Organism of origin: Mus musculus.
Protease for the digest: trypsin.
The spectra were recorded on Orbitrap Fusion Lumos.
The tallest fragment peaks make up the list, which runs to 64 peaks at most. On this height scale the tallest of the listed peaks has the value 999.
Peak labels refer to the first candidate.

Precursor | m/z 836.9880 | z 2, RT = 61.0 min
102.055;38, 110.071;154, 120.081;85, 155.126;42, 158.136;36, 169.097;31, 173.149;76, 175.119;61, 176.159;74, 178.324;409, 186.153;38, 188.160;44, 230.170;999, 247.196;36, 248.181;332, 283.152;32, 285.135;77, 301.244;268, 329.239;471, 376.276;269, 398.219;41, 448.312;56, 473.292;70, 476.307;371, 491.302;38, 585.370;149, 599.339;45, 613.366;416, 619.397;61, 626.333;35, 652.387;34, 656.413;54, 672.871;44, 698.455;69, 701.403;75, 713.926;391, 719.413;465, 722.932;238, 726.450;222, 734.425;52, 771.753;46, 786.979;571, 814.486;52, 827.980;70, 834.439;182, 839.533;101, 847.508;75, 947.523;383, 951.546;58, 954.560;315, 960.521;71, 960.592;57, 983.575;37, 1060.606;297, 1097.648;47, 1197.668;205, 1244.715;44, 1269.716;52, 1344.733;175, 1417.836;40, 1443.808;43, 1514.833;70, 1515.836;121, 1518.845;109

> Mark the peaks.
230.17 cleaved tag; 329.24 b1; 719.41 y3; 613.37 b3; 947.52 y5; 476.31 b2; 954.56 b6; 1060.61 y6; 376.28 y1; 301.24 a1; 726.45 b4; 1197.67 y7; 834.44 y4; 1344.73 y8; 110.07 imm(H); 585.37 a3; 839.53 b5; 120.08 imm(F); 285.14 internal FH; 701.40 y3-H2O; 473.29 y2-H2O; 827.98 precursor-H2O²⁺; 698.46 a4; 448.31 a2; 599.34 y7²⁺; 672.87 y8²⁺; 398.22 internal FHI; 491.30 y2

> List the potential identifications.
{"[+229.1629]-VFHILDK[+100.0160]DK[+229.1629]": "90%"}